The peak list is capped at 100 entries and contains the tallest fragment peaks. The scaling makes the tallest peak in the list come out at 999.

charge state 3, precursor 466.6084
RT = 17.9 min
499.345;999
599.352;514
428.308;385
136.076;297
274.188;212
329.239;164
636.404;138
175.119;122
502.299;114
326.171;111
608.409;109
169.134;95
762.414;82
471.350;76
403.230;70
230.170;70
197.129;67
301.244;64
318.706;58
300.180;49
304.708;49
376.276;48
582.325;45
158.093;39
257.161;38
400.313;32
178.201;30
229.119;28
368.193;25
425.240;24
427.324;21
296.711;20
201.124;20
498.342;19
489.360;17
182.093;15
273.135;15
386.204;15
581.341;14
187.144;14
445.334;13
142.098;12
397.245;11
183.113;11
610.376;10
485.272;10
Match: [TMT6plex]-VVAHYPVEVR, almost certain, 99%
Modified residues: a TMT 6/10/11-plex tag on the N-terminus
Theoretical neutral mass: 1396.8030 Da
Precursor mass error: +0.3 ppm
Matched intensity: 92%
Backbone bonds with an ion: 9 of 9
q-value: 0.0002
Protein: L-gulonolactone oxidase (Gulo, P58710)
Residues: 333-342
Organism: Mus musculus
Measured neutral mass: 1396.803 Da
Interpreted peaks: 499.345 (b3), 599.352 (y5), 428.308 (b2), 136.076 (immonium Y), 274.188 (y2), 329.239 (b1), 636.404 (b4), 175.119 (y1), 502.299 (y4), 326.171 (internal-PVE), 608.409 (a4), 169.134 (internal-PV-CO), 762.414 (y6), 471.350 (a3), 403.230 (y3), 230.170 (intact tag), 197.129 (internal-PV), 301.244 (a1), 318.706 (b4^2), 300.180 (y5^2), 582.325 (y5-NH3), 158.093 (y1-NH3), 257.161 (y2-NH3), 400.313 (a2), 229.119 (internal-VE), 425.240 (internal-PVEV), 201.124 (internal-VE-CO), 386.204 (y3-NH3), 581.341 (y5-H2O), 485.272 (y4-NH3)

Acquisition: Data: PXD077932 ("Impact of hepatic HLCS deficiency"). Biological source: Mus musculus. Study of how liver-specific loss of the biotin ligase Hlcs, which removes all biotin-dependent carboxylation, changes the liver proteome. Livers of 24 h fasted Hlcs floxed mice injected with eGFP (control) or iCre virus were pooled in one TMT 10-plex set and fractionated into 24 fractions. Experimental condition: run type: fraction series; material: liver; genotype: Hlcs floxed; time: 24 h fasted; tmt mix: eGFP-injected control and iCre-injected Hlcs liver knockout; fraction: 1. Digestion protease: trypsin. Spectra were recorded on Orbitrap Fusion Lumos using HCD fragmentation.